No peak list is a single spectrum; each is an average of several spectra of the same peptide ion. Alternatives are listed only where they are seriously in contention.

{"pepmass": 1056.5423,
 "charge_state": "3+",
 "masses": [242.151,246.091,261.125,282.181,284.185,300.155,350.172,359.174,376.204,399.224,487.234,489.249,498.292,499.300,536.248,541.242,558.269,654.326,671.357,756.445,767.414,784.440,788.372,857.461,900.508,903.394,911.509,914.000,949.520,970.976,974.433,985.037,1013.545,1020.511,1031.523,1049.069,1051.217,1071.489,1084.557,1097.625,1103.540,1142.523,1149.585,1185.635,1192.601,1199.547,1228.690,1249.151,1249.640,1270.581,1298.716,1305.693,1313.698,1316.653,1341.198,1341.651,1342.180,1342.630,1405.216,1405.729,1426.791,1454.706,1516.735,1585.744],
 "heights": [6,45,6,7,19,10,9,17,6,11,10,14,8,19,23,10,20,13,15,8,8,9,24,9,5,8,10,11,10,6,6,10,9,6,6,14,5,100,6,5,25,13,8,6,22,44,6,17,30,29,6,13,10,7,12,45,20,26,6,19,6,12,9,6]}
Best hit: MNIQALLSEKVRQAMIAAGAPADC[+57.0215]EPQVR
How sure: 0.99
Mods: carbamidomethylation on C24; Stretches of unproven order: M1-N2, S8-E9, R12-A14, C24-E25, P26-R29
Annotated peaks: 1071.489 y9, 246.091 b2, 1199.547 y11, 1249.640 y23++ isotope, 1270.581 y12, 788.372 y6, 536.248 y9++, 1192.601 y22++, 558.269 b5, 1405.729 y26++ isotope, 499.300 y4, 359.174 b3, 1249.151 y23++, 671.357 b6, 1049.069 b20++, 1305.693 y24++, 654.326 b6-NH3, 1142.523 y10, 1454.706 y14, 1341.198 y25++, 914.000 b16++, 985.037 b18++, 541.242 b5-NH3, 487.234 b4, 949.520 b17++, 784.440 b7, 1013.545 b19++, 857.461 b15++, 767.414 b7-NH3, 756.445 a7, 903.394 y7, 1020.511 y19++, 1585.744 y15, 1405.216 y26++, 1084.557 y20++, 242.151 internal IQ, 974.433 y8, 970.976 y18++

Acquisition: The biological source of the sample is Escherichia coli. The peptide ions were fragmented by HCD.